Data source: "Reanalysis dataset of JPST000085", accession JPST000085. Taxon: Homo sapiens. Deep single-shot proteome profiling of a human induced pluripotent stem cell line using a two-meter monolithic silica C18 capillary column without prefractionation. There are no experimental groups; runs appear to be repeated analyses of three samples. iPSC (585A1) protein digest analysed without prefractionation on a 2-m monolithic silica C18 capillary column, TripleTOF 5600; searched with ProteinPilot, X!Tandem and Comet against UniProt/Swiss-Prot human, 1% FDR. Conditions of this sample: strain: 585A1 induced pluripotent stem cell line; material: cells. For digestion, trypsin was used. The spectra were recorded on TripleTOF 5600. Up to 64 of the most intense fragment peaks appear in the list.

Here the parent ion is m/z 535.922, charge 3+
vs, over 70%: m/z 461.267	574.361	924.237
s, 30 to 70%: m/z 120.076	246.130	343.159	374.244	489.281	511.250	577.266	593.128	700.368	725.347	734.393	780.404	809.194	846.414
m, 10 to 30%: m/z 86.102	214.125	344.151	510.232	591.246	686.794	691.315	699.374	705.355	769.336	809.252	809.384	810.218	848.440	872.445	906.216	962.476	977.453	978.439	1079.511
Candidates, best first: {"ENVNATENC(cam)ISAVGK": 0.99}
Modifications: carbamidomethylation on C9 | Calculated mass: 1604.7464 Da | Intensity explained: 27% | Bonds covered: 6 of 14 | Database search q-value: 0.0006 | Protein match: Importin-5 (IPO5, O00410) | Position in protein: 964-978 | Observed mass: 1604.744 Da | Residues whose order the peaks leave open: E1-V3, N4-E7, A12-K15
Assigned peaks:
  374.244 y4
  461.267 y5 +S
  574.361 y6 +I
  734.393 y7 +C(cam)
  848.440 y8 +N
  343.159 b3 +ENV
  510.232 b5-H2O